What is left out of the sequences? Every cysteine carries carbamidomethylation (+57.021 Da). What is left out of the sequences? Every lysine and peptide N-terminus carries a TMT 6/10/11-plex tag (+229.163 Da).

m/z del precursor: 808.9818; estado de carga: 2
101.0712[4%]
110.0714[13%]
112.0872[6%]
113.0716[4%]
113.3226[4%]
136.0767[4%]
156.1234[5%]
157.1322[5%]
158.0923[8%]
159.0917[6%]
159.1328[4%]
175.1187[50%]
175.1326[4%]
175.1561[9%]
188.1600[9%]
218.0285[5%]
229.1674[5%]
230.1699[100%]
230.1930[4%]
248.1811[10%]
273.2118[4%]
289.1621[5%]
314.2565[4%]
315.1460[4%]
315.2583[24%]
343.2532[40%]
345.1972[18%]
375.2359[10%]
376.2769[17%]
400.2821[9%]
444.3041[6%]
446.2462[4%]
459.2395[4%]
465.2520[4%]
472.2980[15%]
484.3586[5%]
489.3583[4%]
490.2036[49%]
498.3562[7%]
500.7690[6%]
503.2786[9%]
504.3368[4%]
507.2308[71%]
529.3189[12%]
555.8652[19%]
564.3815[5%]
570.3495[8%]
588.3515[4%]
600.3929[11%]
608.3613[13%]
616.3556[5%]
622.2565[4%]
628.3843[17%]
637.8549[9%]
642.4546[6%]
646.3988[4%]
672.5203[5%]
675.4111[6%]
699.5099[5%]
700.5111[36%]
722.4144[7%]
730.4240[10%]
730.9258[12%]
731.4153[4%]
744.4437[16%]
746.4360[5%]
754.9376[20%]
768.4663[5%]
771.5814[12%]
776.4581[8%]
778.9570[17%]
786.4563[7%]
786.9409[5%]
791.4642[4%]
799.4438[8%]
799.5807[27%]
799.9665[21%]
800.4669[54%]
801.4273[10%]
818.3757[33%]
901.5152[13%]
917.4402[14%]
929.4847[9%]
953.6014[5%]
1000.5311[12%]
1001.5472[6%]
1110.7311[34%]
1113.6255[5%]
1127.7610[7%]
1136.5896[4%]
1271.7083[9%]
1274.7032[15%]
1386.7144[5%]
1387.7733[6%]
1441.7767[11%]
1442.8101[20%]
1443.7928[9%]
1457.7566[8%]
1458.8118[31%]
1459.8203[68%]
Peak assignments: 175.1187 y1, 289.1621 y2, 507.2308 y3, 622.2565 y4, 818.3757 y6, 917.4402 y7, 1274.7032 y8, 637.8549 y8^2, 343.2532 b1, 700.5111 b2, 799.5807 b3, 498.3562 b5^2, 1110.7311 b6, 555.8652 b6^2, 158.0923 y1-17, 490.2036 y3-17, 315.2583 a1, 672.5203 a2, 771.5814 a3, 799.9665 precursor-18^2, 800.4669 precursor-17^2, 112.0872 imm. R-17, 159.0917 imm. W, 230.1699 whole tag
Sequence: IKVPVDW[Dioxidation]NR - 0.90
Mods: dioxidation on W7; Elemental formula: C68[13C]8H123N17[15N]2O19; Calculated monoisotopic mass: 1615.9452 Da; Explained intensity: 49%; Backbone bonds with an ion: 7 of 8; Organism: Gallus gallus; Neutral mass: 1615.949 Da; Order not fixed by the main ion series: P4-V5

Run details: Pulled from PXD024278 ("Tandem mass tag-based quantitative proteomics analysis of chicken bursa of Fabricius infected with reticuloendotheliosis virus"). Species sampled: Gallus gallus. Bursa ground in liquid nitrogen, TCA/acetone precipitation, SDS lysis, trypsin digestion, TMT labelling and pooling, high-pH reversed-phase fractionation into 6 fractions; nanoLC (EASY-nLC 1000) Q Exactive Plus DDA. Experimental condition: strain: specific-pathogen-free chicken; material: bursa of Fabricius; fraction: 5. Peptides were produced with trypsin as the protease. MS2 spectra: HCD, acquired on Q Exactive Plus.